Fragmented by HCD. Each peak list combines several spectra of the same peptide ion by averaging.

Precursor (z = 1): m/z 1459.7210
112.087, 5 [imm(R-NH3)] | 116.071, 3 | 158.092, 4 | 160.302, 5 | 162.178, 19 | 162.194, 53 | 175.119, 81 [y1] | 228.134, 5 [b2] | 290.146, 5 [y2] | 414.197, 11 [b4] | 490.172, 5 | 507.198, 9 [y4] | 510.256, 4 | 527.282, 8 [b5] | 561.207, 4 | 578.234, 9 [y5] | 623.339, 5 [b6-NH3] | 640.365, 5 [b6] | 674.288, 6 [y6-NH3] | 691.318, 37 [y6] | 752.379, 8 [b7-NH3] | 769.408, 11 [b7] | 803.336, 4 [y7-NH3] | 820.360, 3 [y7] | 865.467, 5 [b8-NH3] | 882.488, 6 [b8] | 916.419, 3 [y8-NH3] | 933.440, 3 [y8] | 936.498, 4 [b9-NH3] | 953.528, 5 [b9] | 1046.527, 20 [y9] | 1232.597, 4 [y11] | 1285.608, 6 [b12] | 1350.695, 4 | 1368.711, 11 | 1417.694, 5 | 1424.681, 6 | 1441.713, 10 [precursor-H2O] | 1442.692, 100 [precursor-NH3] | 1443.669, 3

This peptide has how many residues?
13 residues.

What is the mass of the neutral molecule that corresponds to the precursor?
It is 1458.714 Da, since (m/z − 1.00728) × 1 gives that value.

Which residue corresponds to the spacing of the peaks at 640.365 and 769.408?
Spacing 129.043 -> glutamate (E), residue mass 129.043.

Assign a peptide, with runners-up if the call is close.
NIGEILELAGC(cam)DR [0.99]

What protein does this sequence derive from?
Transaldolase B (talB, P0A870), residues 229 to 241.

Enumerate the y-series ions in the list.
y1, y2, y4, y5, y6, y7, y8, y9 and y11.